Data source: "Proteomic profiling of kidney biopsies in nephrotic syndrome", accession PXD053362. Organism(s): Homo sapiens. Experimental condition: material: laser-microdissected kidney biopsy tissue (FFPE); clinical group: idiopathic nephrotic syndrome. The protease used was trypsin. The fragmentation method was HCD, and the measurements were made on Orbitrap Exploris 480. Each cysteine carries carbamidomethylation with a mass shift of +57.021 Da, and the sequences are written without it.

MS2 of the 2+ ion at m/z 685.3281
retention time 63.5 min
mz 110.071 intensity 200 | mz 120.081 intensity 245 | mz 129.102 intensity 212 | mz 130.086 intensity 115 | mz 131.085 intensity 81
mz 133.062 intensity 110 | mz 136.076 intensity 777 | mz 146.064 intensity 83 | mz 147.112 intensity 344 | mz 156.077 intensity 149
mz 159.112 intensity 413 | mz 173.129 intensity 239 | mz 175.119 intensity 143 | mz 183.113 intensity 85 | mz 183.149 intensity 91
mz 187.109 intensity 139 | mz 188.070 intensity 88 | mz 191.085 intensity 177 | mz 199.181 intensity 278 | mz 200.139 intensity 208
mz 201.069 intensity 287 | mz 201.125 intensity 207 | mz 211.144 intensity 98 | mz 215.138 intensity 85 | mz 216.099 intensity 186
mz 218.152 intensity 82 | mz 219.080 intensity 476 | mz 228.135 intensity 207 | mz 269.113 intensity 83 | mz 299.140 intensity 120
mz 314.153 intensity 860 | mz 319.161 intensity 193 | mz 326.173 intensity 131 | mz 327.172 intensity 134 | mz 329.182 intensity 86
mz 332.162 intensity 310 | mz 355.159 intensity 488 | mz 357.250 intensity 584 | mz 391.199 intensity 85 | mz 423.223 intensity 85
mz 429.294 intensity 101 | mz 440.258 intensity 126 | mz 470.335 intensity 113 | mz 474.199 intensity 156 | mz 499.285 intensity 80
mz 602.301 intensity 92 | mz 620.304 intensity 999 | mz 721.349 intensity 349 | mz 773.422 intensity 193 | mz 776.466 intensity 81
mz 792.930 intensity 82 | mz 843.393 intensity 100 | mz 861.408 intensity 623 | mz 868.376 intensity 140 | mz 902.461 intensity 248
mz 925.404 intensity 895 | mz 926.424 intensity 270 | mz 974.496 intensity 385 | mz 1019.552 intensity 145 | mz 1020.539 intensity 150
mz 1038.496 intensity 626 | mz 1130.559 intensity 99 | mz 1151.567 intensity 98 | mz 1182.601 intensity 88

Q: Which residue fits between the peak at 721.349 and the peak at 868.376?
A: The interval measures 147.027 and matches methionine (M) with oxidation, residue mass 147.035.

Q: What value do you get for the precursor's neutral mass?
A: First m/z − 1.00728, then × 2: 1368.642 Da.

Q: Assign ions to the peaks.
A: 120.081 = F immonium | 129.102 = y1-H2O | 130.086 = y1-NH3 | 147.112 = y1 | 191.085 = a2 | 201.069 = b2-H2O | 219.080 = b2 | 314.153 = b3-H2O | 319.161 = y3 | 332.162 = b3 | 474.199 = internal-PGFGD | 602.301 = y6-H2O | 620.304 = y6 | 721.349 = y7 | 861.408 = y9-CH4SO | 868.376 = y8 | 925.404 = y9 | 974.496 = y10-CH4SO | 1038.496 = y10 | 1151.567 = y11

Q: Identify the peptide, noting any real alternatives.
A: MSILGM[Oxidation]TPGFGDK
Probability correct: 99%